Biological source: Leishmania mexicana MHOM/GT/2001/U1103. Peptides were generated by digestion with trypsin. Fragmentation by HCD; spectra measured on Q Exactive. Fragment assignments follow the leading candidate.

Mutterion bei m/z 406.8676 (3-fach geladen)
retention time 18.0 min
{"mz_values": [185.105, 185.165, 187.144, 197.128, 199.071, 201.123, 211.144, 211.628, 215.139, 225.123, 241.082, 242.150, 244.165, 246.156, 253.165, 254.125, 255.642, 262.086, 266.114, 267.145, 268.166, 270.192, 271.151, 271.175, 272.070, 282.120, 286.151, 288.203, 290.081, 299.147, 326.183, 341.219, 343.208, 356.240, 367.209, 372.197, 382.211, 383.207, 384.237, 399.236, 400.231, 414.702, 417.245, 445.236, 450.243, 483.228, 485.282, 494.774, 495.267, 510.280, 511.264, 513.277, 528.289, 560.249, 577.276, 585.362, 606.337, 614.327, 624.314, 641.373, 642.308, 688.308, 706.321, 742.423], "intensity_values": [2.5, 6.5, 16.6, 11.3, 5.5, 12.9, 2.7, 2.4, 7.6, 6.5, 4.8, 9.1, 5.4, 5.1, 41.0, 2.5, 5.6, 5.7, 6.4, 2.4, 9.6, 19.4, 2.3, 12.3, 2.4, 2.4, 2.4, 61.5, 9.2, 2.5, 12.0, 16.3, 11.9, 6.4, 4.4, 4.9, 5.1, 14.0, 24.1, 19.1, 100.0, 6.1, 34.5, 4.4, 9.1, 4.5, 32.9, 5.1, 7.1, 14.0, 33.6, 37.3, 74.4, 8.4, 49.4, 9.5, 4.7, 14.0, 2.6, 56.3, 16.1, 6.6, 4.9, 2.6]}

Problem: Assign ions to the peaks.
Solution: {"y2": 288.20, "y3": 417.25, "y4": 577.28, "y5": 706.32, "b2": 270.19, "b3": 384.24, "b4": 513.28, "y2-NH3": 271.18, "y3-H2O": 399.24, "y4-NH3": 560.25, "y5-H2O": 688.31, "b2-NH3": 253.17, "b3-NH3": 367.21, "b4-H2O": 495.27, "b5-H2O": 624.31, "a3": 356.24, "a4": 485.28}

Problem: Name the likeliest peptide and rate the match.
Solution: LRNEEC[Carbamidomethyl]ELR
Probability correct: 99%

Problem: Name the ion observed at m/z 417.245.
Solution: What appears at m/z 417.245 is y3, namely the last 3 residues (ELR), charge 1+.